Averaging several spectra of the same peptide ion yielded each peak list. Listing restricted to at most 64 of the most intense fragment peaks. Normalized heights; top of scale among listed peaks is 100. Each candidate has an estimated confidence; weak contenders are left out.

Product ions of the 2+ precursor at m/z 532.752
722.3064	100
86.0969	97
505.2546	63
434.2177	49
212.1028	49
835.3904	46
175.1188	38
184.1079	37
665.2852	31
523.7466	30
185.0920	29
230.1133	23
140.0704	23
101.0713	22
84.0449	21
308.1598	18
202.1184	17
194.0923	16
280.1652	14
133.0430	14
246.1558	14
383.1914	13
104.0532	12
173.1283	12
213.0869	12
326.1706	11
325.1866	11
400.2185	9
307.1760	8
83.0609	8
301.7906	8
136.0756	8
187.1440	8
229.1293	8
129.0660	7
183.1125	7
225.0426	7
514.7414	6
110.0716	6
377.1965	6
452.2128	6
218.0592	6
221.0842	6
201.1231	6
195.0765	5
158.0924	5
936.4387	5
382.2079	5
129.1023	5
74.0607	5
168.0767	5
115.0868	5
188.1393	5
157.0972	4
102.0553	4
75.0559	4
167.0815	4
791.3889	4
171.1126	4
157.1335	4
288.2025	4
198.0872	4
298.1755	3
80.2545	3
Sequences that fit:
1. QTLGC(+57.02)AGMAR, probability 99%
Chemical formula: C41H73N15O14S2; Calculated monoisotopic mass: 1063.4903 Da; Matched intensity: 71%; Bond coverage: 9 of 9; Taxon: Escherichia coli
Fragment annotation:
175.1188 → y1
246.1558 → y2
377.1965 → y3
434.2177 → y4
505.2546 → y5
665.2852 → y6
722.3064 → y7
835.3904 → y8
936.4387 → y9
230.1133 → b2
400.2185 → b4
158.0924 → y1-17
229.1293 → y2-17
212.1028 → b2-18
213.0869 → b2-17
325.1866 → b3-18
326.1706 → b3-17
382.2079 → b4-18
383.1914 → b4-17
101.0713 → a1
202.1184 → a2
523.7466 → p-18^2
129.0660 → int AG
171.1126 → int LG
218.0592 → int GC(+57.02)
74.0607 → Imm-T
84.0449 → Imm-Q-17
86.0969 → Imm-L/I
104.0532 → Imm-M
133.0430 → Imm-C(cam)

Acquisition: Source species: Escherichia coli. The method of fragmentation was HCD.